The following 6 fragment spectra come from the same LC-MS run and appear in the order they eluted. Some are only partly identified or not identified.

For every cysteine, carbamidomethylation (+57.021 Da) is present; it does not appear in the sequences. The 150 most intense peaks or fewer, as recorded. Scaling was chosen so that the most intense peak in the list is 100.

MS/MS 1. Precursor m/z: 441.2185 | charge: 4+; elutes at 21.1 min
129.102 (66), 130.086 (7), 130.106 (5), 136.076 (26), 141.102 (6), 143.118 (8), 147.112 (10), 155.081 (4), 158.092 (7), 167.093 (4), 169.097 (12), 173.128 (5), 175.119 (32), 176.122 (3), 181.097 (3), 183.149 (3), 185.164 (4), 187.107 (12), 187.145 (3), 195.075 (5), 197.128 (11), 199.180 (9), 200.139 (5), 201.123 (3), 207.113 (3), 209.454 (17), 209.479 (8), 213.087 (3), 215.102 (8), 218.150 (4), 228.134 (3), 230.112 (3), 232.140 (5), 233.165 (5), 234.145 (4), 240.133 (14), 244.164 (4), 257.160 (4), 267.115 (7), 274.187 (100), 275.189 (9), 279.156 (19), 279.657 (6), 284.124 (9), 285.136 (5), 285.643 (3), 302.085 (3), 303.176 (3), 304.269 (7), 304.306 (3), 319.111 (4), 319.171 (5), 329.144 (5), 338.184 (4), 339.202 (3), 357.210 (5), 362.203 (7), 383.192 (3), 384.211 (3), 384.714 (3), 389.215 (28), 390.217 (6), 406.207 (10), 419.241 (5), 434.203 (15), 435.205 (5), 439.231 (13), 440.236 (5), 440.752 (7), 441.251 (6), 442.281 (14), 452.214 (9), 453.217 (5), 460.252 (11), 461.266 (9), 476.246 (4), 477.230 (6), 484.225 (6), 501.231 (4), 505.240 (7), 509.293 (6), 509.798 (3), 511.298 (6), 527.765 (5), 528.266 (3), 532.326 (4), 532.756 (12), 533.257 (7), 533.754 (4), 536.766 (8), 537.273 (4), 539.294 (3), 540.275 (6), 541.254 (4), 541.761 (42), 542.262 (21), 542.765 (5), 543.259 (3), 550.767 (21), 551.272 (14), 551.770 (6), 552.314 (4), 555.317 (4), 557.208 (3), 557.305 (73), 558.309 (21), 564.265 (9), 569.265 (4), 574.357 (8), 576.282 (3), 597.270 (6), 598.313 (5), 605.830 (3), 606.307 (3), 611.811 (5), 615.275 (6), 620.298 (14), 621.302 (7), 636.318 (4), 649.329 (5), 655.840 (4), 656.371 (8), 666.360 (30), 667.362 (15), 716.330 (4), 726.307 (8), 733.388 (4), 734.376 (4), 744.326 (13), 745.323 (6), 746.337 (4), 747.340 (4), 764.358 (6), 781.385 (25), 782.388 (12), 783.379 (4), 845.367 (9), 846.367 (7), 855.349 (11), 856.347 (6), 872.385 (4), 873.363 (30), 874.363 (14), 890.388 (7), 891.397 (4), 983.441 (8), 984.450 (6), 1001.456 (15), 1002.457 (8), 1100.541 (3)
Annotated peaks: no ion series assigned
Interpretation: unknown

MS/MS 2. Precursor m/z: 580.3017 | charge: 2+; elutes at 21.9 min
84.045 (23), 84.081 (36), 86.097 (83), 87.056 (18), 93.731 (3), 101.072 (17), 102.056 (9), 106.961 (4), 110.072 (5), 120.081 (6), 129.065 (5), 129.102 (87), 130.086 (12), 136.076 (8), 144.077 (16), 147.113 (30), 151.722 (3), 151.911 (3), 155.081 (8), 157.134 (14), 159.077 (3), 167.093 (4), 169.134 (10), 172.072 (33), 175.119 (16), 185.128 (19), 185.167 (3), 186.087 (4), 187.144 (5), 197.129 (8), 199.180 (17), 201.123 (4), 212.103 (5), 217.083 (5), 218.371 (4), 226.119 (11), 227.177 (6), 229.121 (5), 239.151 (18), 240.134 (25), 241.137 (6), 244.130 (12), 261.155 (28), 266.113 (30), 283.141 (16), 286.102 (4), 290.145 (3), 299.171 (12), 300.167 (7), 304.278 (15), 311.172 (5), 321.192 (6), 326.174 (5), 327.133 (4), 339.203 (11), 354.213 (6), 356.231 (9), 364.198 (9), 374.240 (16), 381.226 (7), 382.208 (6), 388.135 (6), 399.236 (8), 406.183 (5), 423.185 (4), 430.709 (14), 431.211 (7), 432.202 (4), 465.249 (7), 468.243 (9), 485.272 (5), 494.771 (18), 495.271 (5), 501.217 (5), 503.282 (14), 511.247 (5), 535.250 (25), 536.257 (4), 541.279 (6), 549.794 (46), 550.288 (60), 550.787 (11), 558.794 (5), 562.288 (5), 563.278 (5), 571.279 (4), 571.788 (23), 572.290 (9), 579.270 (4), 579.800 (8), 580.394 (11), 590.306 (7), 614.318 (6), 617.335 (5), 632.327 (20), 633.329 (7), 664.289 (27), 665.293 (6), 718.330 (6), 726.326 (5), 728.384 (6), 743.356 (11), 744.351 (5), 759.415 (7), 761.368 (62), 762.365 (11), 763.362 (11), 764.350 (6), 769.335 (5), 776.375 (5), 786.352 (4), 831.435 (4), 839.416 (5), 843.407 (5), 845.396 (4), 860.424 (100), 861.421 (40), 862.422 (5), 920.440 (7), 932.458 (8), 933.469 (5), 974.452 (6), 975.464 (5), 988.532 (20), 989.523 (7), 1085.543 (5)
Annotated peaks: no ion series assigned
Interpretation: none found

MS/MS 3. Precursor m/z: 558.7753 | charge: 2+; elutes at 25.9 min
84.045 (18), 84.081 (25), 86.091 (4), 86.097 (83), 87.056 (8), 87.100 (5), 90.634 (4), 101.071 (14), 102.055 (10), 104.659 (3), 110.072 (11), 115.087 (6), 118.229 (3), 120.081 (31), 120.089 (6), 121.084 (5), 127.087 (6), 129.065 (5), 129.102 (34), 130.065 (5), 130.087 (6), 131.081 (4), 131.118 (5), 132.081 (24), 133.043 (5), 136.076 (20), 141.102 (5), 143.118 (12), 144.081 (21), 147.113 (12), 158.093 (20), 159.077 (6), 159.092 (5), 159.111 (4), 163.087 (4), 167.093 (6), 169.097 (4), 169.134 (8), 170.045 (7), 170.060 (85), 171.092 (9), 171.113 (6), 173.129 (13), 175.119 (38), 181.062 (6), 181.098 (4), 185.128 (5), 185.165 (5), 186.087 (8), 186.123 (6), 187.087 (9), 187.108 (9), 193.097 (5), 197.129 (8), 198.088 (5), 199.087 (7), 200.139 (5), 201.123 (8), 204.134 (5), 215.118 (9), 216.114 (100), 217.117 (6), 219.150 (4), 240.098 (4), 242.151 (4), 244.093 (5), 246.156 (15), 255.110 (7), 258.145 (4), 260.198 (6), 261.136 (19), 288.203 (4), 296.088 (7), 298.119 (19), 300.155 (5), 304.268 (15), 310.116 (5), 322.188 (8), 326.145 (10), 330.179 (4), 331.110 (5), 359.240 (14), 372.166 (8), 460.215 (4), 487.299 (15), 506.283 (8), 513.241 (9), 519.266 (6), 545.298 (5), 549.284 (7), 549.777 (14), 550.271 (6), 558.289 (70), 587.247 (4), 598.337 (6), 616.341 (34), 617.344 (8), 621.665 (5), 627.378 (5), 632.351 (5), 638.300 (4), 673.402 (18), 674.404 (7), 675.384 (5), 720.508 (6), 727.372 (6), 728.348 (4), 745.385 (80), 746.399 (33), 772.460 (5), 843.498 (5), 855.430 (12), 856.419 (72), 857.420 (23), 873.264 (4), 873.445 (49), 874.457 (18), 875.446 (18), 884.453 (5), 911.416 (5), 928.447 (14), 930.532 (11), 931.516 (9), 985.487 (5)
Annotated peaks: no ion series assigned
Interpretation: no peptide assigned

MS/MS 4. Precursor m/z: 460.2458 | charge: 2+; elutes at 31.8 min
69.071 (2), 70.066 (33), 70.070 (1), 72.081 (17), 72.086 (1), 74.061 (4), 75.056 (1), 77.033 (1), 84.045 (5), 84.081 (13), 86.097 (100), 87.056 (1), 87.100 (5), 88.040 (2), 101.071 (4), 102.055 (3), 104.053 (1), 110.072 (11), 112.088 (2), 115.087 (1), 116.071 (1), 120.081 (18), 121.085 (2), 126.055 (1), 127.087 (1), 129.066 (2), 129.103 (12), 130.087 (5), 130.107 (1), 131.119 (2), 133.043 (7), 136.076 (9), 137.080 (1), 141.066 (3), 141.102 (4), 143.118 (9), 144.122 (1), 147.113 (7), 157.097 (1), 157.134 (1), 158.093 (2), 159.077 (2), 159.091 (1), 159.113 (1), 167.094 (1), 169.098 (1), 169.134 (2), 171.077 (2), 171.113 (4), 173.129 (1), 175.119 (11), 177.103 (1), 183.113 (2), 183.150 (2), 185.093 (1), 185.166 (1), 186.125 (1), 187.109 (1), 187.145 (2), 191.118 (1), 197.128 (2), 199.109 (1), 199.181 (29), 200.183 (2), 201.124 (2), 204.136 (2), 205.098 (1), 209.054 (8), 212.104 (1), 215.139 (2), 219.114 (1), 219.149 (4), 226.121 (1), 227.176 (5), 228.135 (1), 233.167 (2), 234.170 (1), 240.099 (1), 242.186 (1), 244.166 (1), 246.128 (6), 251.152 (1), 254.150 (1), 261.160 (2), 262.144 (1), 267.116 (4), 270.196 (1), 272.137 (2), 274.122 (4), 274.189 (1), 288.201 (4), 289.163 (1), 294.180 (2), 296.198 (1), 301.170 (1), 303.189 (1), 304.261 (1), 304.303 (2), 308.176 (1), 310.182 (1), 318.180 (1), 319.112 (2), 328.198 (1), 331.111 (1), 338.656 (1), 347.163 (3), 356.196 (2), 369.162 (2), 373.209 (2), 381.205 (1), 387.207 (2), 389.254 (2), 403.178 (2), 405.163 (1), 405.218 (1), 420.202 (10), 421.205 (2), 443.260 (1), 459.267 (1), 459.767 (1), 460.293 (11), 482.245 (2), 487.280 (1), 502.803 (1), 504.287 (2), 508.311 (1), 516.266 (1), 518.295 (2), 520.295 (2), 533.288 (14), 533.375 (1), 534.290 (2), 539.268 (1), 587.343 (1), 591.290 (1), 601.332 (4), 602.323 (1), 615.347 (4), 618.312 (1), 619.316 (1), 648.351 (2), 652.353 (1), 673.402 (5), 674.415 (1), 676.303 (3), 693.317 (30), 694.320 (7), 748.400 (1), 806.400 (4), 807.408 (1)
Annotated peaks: y1 +R = 175.12, y2 +N = 289.16, y3 +M = 420.20, y4 +L = 533.29, y5 +C = 693.32, y5^2 = 347.16, y6 +L = 806.40, b2 +LL = 227.18, b3 +C = 387.21, y1-NH3 = 158.09, y2-NH3 = 272.14, y3-NH3 = 403.18, y4-NH3 = 516.27, a2 = 199.18, internal-LC-CO = 246.13, internal-LC = 274.12, internal-CLM = 405.16, L/I immonium = 86.10, N immonium = 87.06, M immonium = 104.05, R-NH3 immonium = 112.09, C(cam) immonium = 133.04, L/I immonium iso1 = 87.10, a2 iso1 = 200.18, y3 iso1 = 421.21, y4 iso1 = 534.29, y5 iso1 = 694.32, y6 iso1 = 807.41
Interpretation: LLCLMNR
Certainty: high, 95%
Formula: C38H70N12O10S2
Theoretical neutral mass: 918.4779 Da
Cleavages seen: 6 of 6
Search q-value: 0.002
Protein: cysteine--tRNA ligase (TGGT1_299810, S7UGP2)

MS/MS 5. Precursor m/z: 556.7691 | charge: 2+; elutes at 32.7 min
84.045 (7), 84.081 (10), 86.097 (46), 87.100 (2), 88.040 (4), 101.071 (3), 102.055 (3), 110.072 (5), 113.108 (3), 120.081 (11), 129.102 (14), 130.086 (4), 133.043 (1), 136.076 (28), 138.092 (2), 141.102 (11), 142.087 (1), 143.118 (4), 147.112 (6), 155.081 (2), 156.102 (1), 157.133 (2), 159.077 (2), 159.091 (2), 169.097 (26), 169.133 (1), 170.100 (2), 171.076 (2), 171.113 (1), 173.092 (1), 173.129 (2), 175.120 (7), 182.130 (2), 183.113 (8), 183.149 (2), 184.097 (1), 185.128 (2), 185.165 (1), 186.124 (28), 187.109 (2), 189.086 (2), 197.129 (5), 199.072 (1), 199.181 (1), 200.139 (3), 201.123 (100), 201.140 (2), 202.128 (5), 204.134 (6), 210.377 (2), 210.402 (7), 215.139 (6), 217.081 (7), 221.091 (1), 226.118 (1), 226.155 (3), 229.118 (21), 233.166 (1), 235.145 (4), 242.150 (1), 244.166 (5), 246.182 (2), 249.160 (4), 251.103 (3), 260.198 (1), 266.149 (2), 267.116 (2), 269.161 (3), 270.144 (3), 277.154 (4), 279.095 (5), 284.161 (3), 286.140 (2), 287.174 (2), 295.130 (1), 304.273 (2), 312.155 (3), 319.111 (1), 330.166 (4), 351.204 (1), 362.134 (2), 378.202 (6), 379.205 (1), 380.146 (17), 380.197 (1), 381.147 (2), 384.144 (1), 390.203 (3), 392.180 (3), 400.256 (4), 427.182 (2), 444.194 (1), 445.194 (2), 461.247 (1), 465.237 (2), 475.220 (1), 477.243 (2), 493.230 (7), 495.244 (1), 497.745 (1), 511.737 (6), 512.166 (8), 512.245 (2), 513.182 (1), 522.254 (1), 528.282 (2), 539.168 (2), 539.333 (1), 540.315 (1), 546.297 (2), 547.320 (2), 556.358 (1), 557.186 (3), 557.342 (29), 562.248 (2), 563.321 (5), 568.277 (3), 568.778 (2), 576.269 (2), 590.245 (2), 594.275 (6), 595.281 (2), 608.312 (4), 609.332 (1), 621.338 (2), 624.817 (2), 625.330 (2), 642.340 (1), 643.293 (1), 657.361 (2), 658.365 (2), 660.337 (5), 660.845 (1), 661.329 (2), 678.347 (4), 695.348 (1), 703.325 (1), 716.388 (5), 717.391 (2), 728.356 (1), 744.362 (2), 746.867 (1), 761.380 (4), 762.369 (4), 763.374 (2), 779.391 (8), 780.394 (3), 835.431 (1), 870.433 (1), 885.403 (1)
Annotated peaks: no ion series assigned
Interpretation: no reliable match

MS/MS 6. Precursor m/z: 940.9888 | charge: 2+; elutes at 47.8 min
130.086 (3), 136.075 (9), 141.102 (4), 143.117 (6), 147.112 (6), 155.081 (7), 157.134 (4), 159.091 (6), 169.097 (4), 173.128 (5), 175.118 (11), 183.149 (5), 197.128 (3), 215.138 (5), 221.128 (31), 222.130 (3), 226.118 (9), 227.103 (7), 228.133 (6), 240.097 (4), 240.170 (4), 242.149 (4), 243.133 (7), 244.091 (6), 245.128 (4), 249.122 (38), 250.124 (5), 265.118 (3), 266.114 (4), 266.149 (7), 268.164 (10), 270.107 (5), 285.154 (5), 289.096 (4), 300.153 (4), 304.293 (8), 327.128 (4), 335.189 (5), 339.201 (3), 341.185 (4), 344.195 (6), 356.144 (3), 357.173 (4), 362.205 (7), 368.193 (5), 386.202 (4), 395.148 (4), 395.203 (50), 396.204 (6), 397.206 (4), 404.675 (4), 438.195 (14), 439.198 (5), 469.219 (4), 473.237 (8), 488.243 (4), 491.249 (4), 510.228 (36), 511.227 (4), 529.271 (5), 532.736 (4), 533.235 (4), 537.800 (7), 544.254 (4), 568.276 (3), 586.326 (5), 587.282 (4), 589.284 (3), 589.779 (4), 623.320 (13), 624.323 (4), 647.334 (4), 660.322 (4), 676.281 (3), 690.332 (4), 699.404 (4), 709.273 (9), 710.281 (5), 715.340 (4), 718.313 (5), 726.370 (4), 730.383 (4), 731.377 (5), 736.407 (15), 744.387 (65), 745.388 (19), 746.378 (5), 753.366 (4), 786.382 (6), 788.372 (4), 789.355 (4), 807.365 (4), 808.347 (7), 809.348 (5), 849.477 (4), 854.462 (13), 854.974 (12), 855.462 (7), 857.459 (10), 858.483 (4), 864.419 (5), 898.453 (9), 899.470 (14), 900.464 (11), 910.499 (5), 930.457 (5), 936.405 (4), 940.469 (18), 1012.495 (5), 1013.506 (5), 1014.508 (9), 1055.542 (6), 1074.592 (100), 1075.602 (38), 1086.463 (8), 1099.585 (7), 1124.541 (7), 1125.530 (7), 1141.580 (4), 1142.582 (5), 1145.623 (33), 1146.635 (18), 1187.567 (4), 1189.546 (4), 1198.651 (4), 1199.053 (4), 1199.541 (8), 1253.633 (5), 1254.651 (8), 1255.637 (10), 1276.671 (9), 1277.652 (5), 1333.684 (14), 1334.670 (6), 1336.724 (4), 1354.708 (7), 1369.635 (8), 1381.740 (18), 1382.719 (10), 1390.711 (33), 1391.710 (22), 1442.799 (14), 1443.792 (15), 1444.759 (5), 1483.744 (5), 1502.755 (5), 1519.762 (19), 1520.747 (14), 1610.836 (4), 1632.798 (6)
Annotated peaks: no ion series assigned
Interpretation: unassigned

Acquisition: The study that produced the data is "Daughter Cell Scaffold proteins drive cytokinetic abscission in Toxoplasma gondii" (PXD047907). The sample under study is from Toxoplasma gondii GT1. The study characterises Daughter Cell Scaffold proteins (DCS1, DCS2, PP2A-B2/DCS3) needed for cytokinetic abscission in Toxoplasma gondii tachyzoites. HA-tagged auxin-degradable strains and the parental Tir1 strain were used in anti-HA co-immunoprecipitations, with input and bound fractions analysed by mass spectrometry to find interacting partners. Sample details: material: tachyzoites. The enzyme used for digestion was trypsin. The measurements were made on Q Exactive.